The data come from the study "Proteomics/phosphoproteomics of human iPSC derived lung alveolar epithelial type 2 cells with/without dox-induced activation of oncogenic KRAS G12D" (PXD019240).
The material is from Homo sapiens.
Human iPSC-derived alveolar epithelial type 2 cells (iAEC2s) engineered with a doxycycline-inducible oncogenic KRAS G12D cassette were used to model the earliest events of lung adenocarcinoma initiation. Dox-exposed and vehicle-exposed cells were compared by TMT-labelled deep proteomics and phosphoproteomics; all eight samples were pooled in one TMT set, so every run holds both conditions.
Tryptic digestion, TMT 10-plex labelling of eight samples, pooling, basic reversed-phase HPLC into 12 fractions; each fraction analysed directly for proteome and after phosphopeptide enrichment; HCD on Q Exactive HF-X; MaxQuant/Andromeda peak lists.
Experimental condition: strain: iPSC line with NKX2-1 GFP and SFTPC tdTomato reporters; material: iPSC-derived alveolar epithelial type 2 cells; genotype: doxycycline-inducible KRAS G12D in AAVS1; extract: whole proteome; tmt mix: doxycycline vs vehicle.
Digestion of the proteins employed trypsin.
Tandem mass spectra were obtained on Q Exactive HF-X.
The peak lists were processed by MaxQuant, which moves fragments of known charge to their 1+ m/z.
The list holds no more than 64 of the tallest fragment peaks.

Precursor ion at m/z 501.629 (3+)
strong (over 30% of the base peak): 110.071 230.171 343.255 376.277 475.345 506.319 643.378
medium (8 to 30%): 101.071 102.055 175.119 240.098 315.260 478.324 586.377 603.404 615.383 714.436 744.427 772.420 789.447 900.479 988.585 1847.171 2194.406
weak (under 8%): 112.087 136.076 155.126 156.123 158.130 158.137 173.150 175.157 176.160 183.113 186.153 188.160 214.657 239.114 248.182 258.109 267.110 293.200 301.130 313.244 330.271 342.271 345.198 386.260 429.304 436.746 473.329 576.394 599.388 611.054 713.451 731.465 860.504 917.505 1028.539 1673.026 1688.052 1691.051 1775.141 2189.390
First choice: [TMT6plex]-IYHEQQVK[TMT6plex]
How sure: very high, 99%
Close rivals: nothing close
Modified residues: a TMT 6/10/11-plex tag on the N-terminus and a TMT 6/10/11-plex tag on K8
Molecular formula: C63[13C]8H113N15[15N]2O18
Share of listed intensity explained: 78%
Backbone bonds with an ion: 7 of 7
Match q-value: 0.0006
Protein: Telomere-associated protein RIF1 (RIF1, Q5UIP0)
Protein positions: 2360-2367
Organism: Homo sapiens
Measured neutral mass: 1501.865 Da
Residues the ladder does not order: none
Peak assignments: 376.277 = y1 +K[TMT6plex], 475.345 = y2 +V, 603.404 = y3 +Q, 731.465 = y4 +Q, 860.504 = y5 +E, 343.255 = b1 +[TMT6plex]-I, 506.319 = b2 +Y, 643.378 = b3 +H, 772.420 = b4 +E, 900.479 = b5 +Q, 1028.539 = b6 +Q, 586.377 = y3-NH3, 713.451 = y4-H2O, 714.436 = y4-NH3, 315.260 = a1, 478.324 = a2, 615.383 = a3, 744.427 = a4, 239.114 = HE-CO internal, 240.098 = EQ-H2O internal, 258.109 = EQ internal, 267.110 = HE internal, 301.130 = YH internal, 101.071 = imm(Q), 102.055 = imm(E), 110.071 = imm(H), 136.076 = imm(Y), 230.171 = whole tag